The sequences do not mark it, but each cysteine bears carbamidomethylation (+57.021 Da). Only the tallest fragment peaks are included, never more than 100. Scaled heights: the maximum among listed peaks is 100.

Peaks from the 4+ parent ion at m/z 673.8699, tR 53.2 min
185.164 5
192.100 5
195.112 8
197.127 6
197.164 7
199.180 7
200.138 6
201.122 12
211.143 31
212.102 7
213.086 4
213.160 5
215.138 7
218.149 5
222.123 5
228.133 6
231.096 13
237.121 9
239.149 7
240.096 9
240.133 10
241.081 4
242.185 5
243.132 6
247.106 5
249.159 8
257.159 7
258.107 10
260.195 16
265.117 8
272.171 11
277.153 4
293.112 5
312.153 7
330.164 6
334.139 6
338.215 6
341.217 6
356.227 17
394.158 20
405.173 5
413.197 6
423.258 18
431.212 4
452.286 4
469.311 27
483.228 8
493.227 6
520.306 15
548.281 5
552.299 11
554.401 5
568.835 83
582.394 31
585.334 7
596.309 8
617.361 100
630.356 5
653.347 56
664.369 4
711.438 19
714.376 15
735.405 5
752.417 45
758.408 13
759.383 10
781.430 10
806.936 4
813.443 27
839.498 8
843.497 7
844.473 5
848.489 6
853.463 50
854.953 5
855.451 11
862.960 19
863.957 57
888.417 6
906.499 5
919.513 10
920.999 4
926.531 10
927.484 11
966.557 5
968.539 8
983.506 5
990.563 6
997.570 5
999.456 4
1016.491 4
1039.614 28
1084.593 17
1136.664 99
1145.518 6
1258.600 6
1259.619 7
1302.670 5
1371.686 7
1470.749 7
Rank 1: KQVLLEQEYIRDPNITVTEYIK 0.99
Modified residues: none
Theoretical neutral mass: 2691.4483 Da
Protein match: Elongation factor Ts, chloroplastic (tsf, Q9TK50)
Location: 157-178
Residues whose order the peaks leave open: I10-D12, I21-K22
Matched peaks: 863.957 -> b14(2+) | 653.347 -> y5 | 853.463 -> y7 | 752.417 -> y6 | 582.394 -> b5 | 469.311 -> b4 | 394.158 -> int TEY | 711.438 -> b6 | 862.960 -> y14(2+) | 423.258 -> y3 | 356.227 -> b3 | 260.195 -> y2 | 758.408 -> b12(2+) | 855.451 -> y21(3+) | 552.299 -> y4 | 927.484 -> y15(2+) | 781.430 -> y13(2+) | 240.133 -> b2-NH3 | 839.498 -> b7 | 483.228 -> int RDPN | 968.539 -> b8 | 239.149 -> b2-H2O | 257.159 -> b2 | 312.153 -> int VTE-H2O | 341.217 -> int QVL | 493.227 -> int VTEY | 330.164 -> int VTE | 338.215 -> b3-H2O | 242.185 -> y2-H2O | 548.281 -> int YIRD | 854.953 -> b14-H2O(2+) | 554.401 -> a5 | 452.286 -> b4-NH3 | 431.212 -> int TVTE | 806.936 -> b13(2+)

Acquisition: This sample is of Phaeodactylum tricornutum origin. Sample details: material: cells. The sample was digested using trypsin. The instrument was Q Exactive Plus.